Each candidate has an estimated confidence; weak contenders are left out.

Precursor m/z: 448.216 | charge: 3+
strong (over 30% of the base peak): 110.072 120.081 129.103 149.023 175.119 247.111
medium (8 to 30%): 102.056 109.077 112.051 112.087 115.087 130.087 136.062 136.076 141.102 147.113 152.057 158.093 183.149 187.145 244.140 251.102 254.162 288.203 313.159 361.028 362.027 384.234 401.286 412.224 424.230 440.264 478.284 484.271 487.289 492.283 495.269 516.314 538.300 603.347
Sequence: RSS[Phospho]VTESDLLR
Probability: 60%
Other contenders: RSSVT[Phospho]ESDLLR 25%; RS[Phospho]SVTESDLLR 15%
Same sequence; the site is what is uncertain.
Labelled peaks (first sequence):
mz,ion
175.119,y1
401.286,y3
102.056,immonium E
244.140,b2
603.347,y5
288.203,y2
516.314,y4
313.159,b3-H3PO4
112.087,immonium R-NH3
158.093,y1-NH3

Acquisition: Organism(s): Neurospora crassa. Conditions of this sample: strain: FGSC 2489; genotype: wild type; medium: Vogel's salts, pre-grown on 2% sucrose; treatment: D-glucose; dose: 2 mM; time: 2 minute; extract: IMAC phosphopeptide enrichment. The peptides were measured on Q Exactive.